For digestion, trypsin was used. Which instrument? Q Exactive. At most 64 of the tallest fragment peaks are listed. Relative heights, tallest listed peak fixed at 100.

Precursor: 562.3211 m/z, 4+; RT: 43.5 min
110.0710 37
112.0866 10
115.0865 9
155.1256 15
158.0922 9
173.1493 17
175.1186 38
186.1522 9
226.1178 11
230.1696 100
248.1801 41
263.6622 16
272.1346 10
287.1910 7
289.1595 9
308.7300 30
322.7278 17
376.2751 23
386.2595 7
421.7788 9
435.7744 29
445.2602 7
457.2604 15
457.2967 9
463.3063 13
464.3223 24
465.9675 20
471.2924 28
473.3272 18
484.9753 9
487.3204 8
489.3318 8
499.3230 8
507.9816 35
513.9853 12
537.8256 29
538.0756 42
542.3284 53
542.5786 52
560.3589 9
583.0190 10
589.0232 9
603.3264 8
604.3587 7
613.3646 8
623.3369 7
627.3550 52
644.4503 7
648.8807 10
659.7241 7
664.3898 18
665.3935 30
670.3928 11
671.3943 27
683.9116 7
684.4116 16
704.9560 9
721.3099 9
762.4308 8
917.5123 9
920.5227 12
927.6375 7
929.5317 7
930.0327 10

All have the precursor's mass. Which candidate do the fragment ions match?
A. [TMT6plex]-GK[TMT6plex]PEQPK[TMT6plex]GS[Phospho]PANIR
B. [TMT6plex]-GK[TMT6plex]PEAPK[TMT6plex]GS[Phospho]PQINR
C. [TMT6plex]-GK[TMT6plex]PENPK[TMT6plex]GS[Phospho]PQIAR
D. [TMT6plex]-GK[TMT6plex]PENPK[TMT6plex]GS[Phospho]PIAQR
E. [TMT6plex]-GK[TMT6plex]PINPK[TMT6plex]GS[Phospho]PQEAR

Answer: B

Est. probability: 99%
Annotation: 112.0866 -> imm. R-17, 158.0922 -> y1-17, 175.1186 -> y1, 230.1696 -> cleaved tag, 272.1346 -> y2-17, 287.1910 -> b1, 289.1595 -> y2, 322.7278 -> b2^2, 435.7744 -> b4^2, 465.9675 -> b7^3, 471.2924 -> b5^2, 484.9753 -> b8^3, 537.8256 -> prec-98^4, 538.0756 -> prec-98^4 13C, 604.3587 -> y9-98^2, 627.3550 -> y5, 644.4503 -> b2